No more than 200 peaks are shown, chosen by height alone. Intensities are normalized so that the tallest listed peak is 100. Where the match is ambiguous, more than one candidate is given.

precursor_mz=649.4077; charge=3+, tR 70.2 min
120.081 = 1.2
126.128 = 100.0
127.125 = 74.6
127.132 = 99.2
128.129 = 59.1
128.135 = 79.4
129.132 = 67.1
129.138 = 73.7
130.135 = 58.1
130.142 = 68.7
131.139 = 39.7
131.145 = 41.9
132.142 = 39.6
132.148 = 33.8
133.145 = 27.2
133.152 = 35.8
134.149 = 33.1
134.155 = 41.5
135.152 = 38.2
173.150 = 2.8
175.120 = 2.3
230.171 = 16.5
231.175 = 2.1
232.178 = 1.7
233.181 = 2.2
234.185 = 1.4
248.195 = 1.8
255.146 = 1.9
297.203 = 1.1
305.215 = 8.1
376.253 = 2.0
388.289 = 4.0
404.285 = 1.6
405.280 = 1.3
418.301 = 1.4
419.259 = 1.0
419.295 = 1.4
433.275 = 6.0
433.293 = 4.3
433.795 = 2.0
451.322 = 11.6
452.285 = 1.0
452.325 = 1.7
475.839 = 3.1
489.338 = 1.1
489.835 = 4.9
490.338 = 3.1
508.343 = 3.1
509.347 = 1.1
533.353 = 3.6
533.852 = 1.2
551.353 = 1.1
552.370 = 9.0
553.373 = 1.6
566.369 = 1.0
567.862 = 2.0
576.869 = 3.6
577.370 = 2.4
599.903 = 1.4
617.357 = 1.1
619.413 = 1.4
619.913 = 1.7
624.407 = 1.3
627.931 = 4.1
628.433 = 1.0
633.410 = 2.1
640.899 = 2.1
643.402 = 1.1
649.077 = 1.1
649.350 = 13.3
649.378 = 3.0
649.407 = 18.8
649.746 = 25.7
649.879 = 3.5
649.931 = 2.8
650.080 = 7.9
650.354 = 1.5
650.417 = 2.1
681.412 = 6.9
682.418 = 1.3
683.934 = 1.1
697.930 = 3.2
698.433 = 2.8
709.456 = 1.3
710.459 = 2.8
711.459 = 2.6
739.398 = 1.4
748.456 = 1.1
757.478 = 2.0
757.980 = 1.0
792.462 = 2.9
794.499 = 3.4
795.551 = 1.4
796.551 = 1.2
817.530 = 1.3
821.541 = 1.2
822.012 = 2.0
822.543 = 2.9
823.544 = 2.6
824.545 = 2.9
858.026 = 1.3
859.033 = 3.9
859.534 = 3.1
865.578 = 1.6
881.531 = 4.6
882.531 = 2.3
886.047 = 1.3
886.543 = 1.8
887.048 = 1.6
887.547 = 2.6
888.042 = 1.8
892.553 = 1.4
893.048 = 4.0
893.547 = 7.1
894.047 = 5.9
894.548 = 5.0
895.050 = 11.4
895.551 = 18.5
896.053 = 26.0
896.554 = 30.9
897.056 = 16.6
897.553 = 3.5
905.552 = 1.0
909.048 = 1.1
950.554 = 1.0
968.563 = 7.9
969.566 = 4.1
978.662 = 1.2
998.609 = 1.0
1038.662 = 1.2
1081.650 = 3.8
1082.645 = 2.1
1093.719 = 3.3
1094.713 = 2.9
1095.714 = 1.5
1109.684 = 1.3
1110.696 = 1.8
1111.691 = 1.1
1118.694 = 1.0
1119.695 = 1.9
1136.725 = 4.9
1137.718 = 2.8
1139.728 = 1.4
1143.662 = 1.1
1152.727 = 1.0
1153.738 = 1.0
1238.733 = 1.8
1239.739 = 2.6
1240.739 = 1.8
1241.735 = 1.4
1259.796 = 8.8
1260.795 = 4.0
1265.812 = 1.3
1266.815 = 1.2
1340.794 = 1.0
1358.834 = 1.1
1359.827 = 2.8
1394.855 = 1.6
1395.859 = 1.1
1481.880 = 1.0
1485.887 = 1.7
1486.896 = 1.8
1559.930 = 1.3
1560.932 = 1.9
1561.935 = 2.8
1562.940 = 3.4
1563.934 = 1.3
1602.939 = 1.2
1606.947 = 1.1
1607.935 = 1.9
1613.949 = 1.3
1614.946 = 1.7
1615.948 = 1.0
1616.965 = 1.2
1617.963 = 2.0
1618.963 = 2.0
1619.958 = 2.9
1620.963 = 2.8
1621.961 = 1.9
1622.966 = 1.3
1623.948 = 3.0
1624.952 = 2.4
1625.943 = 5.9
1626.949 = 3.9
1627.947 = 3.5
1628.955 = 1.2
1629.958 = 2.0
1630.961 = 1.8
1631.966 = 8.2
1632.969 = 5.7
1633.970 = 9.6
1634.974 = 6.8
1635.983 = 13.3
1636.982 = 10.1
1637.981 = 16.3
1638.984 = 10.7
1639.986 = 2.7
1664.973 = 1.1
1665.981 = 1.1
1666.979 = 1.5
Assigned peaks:
451.322  y(1) +K[TMTpro]
552.370  y(2) +T
681.412  y(3) +E
794.499  y(4) +L
881.531  y(5) +S
968.563  y(6) +S
1081.650  y(7) +I
757.478  y(8)(2+) +K[TMTpro]
433.275  b(1) +[TMTpro]-Q
865.578  b(2) +K[TMTpro]
433.293  b(2)(2+)
978.662  b(3) +I
489.835  b(3)(2+)
533.353  b(4)(2+) +S
1152.727  b(5) +S
576.869  b(5)(2+)
1265.812  b(6) +L
633.410  b(6)(2+)
1394.855  b(7) +E
697.930  b(7)(2+)
748.456  b(8)(2+) +T
950.554  y(6)-18
567.862  b(5)-18(2+)
624.407  b(6)-18(2+)
405.280  a(1)
643.402  p-18(3+)
649.407  p(3+)
305.215  intact tag
126.128  tag reporter
127.125  tag reporter
127.132  tag reporter
128.129  tag reporter
128.135  tag reporter
129.132  tag reporter
129.138  tag reporter
130.135  tag reporter
130.142  tag reporter
131.139  tag reporter
131.145  tag reporter
132.142  tag reporter
132.148  tag reporter
133.145  tag reporter
133.152  tag reporter
134.149  tag reporter
134.155  tag reporter
135.152  tag reporter
433.795  b(2)(2+) isotope
452.325  y(1) isotope
490.338  b(3)(2+) isotope
533.852  b(4)(2+) isotope
553.373  y(2) isotope
577.370  b(5)(2+) isotope
649.746  p(3+) isotope
650.080  p(3+) 2nd isotope
650.417  p(3+) 3rd isotope
682.418  y(3) isotope
698.433  b(7)(2+) isotope
757.980  y(8)(2+) isotope
882.531  y(5) isotope
969.566  y(6) isotope
1082.645  y(7) isotope
1153.738  b(5) isotope
1266.815  b(6) isotope
1395.859  b(7) isotope
Likeliest peptide: [TMTpro]-QK[TMTpro]ISSLETK[TMTpro]
How sure: fairly high, 90%
Lower-ranked matches: none in contention
Mods: a TMTpro tag on the N-terminus, a TMTpro tag on K2 and a TMTpro tag on K9; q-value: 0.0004; Protein: Coiled-coil domain-containing protein 91 (Ccdc91, Q9D8L5); Neutral mass: 1945.201 Da; Stretches of unproven order: none

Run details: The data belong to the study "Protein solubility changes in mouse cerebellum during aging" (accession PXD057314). The sample was prepared from Mus musculus. Recorded for this sample: run type: fraction series; material: cerebellum; fraction: 20. Digest: trypsin. The fragmentation method was HCD, and the measurements were made on Orbitrap Exploris 480.